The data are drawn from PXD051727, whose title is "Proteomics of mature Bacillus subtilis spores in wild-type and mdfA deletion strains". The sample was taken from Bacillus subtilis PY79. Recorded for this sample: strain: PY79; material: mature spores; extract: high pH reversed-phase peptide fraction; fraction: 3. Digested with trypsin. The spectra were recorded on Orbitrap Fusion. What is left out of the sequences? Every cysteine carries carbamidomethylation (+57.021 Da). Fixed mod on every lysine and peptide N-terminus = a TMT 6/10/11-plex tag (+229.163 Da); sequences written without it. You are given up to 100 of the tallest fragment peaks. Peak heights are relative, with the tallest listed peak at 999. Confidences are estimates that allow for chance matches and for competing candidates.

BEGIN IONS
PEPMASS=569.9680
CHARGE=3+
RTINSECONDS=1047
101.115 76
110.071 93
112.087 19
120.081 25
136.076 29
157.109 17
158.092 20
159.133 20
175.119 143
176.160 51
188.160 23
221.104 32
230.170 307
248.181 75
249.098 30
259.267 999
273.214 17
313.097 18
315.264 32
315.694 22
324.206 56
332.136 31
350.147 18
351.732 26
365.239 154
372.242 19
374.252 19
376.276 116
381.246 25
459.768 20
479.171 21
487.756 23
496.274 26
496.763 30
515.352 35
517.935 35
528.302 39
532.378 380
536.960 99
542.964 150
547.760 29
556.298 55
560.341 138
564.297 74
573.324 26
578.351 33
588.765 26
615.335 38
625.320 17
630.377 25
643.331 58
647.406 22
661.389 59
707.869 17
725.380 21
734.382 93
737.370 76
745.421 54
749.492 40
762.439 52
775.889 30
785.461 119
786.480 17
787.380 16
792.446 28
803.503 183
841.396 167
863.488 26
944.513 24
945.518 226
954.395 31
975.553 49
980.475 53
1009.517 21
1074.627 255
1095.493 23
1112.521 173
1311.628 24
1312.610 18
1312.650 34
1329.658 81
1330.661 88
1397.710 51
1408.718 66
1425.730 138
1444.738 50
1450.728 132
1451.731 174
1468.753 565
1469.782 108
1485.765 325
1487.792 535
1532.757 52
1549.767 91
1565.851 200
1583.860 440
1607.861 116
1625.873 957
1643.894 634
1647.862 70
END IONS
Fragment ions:
- y1 +R, 175.119
- y2 +K, 532.378
- y3 +D, 647.406
- y3++, 324.206
- y4 +R, 803.503
- y5++ +D, 459.768
- b2 +YY, 556.298
- b3 +S, 643.331
- b7++, 588.765
- y1-H2O, 157.109
- y1-NH3, 158.092
- y2-NH3, 515.352
- y3-NH3, 630.377
- y3-NH3++, 315.694
- y4-NH3, 786.480
- b3-H2O, 625.320
- b5-CH4SO, 841.396
- b7-CH4SO, 1112.521
- b8-CH4SO, 1469.782
- a1, 365.239
- a2, 528.302
- a3, 615.335
- prec-NH3+++, 564.297
- imm. R-NH3, 112.087
- imm. Y, 136.076
- intact tag, 230.170
Top candidate: YYSM(ox)DRDKR
How sure: very likely, 90%
Also possible: -
Chemical formula: C68[13C]8H120N18[15N]2O22S
Matched intensity: 21%
Cleavages seen: 7 of 8
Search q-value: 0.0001
From protein: 2,3-bisphosphoglycerate-independent phosphoglycerate mutase (gpmI, P39773)
Location: 186-194
Protein's organism: Bacillus subtilis